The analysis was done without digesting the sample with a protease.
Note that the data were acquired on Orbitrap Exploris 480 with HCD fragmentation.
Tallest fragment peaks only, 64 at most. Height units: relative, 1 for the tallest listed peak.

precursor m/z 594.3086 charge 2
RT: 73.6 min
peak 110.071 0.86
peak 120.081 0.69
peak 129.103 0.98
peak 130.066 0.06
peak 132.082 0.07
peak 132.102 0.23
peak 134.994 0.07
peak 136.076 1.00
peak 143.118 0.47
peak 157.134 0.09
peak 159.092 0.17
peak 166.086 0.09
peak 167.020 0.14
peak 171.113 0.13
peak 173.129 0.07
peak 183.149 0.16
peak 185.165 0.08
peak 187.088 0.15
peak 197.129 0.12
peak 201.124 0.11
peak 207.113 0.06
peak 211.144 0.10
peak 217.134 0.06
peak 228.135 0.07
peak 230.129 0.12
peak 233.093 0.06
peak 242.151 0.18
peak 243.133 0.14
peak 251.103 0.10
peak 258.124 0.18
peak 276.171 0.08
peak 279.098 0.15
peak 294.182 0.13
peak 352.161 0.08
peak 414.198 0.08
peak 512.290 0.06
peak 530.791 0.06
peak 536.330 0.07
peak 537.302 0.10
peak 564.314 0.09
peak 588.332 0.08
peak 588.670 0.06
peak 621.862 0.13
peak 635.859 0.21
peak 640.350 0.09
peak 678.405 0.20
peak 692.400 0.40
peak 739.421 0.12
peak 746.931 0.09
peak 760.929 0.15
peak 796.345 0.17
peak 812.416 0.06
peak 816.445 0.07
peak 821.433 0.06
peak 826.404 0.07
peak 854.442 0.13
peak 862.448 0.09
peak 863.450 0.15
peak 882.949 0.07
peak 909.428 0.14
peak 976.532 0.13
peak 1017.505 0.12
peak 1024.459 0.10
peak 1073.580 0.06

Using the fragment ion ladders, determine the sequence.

The precursor has m/z 594.3086 and charge 2+, which gives a neutral mass of 1186.603 Da.

y-ion series, C-terminus onward, starting at 19.018 (water plus a proton):
y1 166.086: +147.068 = F
y2 294.182: +128.096 = K
y4 512.290: +218.108 = a gap consistent with A + F
y5 640.350: +128.060 = Q
y6 739.421: +99.071 = V
y7 854.442: +115.021 = D
y8 1017.505: +163.063 = Y
Step from the last y ion to MH+: 170.10 = a gap consistent with A + V, or G + L/I

Together the steps give [gap 170.10]YDVQ[gap 218.108]KF, with each open stretch written as its mass.

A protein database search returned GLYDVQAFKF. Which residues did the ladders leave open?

170.10: GL, 170.106 by calculation
218.108: AF, 218.106 by calculation
Calculated mass 1186.602 Da; observed 1186.603 Da.

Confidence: almost certain, 99%
Fragment assignments:
166.086	y1
294.182	y2
512.290	y4
640.350	y5
739.421	y6
854.442	y7
1017.505	y8
171.113	b2
276.171	y2-H2O
143.118	a2
414.198	internal DVQA
120.081	F immonium
136.076	Y immonium